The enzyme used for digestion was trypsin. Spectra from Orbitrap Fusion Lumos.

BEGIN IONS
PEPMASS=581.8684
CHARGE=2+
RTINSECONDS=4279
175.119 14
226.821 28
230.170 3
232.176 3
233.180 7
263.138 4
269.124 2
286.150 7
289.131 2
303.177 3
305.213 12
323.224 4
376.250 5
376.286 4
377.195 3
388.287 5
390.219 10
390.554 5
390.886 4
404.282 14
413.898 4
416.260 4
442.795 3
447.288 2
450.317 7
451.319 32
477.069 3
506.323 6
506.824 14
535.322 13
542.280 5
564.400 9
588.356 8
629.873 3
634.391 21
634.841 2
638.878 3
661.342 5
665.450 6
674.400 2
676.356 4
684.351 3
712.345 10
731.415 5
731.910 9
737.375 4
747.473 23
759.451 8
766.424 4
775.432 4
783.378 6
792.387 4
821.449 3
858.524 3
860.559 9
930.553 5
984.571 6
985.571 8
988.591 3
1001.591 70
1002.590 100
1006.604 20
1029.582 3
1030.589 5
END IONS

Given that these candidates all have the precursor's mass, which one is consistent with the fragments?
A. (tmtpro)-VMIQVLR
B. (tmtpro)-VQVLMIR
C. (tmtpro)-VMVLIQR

(tmtpro)-VMVLIQR, listed as C. The b and y ions that match come to 4 for A, 3 for B and 9 for C.

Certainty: high, 99%
Peaks accounted for:
175.119,y1
303.177,y2
416.260,y3
759.451,y6
404.282,b1
535.322,b2
634.391,b3
747.473,b4
860.559,b5
286.150,y2-NH3
376.286,a1
305.213,intact tag